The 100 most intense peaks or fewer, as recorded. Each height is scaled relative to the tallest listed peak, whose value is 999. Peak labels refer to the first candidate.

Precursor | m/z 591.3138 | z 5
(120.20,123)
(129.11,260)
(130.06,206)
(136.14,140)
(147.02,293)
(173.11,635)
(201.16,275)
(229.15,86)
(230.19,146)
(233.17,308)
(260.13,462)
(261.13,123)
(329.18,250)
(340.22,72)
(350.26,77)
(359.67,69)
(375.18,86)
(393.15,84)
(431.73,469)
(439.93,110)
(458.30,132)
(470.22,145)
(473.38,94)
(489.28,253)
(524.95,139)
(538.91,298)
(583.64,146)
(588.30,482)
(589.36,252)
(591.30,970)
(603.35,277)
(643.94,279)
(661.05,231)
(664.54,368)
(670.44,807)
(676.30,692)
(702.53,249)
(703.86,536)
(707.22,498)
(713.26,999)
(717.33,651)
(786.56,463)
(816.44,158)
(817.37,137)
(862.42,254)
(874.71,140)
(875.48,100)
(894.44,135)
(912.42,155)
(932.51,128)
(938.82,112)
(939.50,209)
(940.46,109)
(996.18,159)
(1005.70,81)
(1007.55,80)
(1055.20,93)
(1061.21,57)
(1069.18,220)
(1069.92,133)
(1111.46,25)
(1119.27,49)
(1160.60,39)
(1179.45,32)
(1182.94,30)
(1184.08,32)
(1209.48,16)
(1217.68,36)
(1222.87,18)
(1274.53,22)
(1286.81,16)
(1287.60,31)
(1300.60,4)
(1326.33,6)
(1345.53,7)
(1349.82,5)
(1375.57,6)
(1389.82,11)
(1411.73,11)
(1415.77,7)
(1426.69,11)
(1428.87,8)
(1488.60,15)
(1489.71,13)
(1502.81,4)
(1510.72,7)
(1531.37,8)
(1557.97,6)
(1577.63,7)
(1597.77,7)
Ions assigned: y1-H2O 129.11 | y1 147.02 | a2 233.17 | y2 260.13 | y6²⁺ 359.67 | y3 375.18 | b8²⁺ 470.22 | y4 489.28 | b9²⁺ 538.91 | y16³⁺ 583.64 | y5 588.30 | b10²⁺ 603.35 | b18³⁺ 670.44 | b19³⁺ 713.26 | y6 717.33 | y7 816.44 | y16²⁺ 874.71 | y17²⁺ 938.82 | b8 939.50 | b8 isotope 940.46 | b18-H2O²⁺ 996.18 | y18²⁺ 1007.55 | b19²⁺ 1069.18 | y20-H2O²⁺ 1119.27 | b21²⁺ 1182.94 | y12 1274.53
First choice: FISRHGLQHEGIFRVSGSQVEVNDIK
Reliability: 99%
Mass error: -1.3 ppm | Order not fixed by the main ion series: F1-Q8, G11-R14, V15-S18

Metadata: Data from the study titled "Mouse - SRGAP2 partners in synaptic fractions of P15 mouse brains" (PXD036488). Origin (species): Mus musculus. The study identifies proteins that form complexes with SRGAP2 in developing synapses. Proteins were cut into peptides with trypsin. These are HCD spectra acquired on Orbitrap Fusion. Expect fragment mass errors of up to 0.5 m/z.